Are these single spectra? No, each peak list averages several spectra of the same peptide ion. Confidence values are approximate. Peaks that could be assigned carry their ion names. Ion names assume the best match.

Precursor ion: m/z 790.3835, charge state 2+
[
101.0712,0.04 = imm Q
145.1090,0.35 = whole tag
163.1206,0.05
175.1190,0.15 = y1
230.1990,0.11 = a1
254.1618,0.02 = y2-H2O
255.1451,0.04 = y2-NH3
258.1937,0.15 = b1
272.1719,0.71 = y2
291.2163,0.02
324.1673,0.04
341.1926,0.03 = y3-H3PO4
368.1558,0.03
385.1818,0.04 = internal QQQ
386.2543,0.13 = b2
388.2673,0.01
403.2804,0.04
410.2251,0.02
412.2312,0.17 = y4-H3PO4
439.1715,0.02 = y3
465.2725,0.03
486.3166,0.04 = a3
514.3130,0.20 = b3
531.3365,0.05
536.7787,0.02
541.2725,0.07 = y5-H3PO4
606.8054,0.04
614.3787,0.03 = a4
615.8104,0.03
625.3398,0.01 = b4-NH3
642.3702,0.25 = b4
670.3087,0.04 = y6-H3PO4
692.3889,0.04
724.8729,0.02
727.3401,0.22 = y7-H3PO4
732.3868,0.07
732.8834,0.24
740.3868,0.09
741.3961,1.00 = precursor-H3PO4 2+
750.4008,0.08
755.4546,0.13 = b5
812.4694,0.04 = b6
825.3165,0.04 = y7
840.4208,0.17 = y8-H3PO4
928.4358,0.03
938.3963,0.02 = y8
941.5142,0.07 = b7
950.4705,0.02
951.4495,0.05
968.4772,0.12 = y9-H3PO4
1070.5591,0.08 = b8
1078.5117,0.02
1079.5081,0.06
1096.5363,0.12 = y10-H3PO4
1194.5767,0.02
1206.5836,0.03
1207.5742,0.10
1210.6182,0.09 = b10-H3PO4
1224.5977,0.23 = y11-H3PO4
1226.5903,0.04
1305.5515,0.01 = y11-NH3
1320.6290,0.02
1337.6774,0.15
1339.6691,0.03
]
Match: (+144.10)-IQQQLGEEAS(+79.97)PR
Certainty: 99%
Not ruled out: none close
Mods: an iTRAQ 4-plex tag on the N-terminus and phosphorylation on S10; Molecular formula: C60[13C]3H107N19[15N]O25P; Backbone bonds with an ion: 11 of 11; Protein: Rho guanine nucleotide exchange factor 40 (Arhgef40, Q3UPH7)

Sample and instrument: The sample was obtained from Mus musculus. The technique used to fragment the peptides was HCD.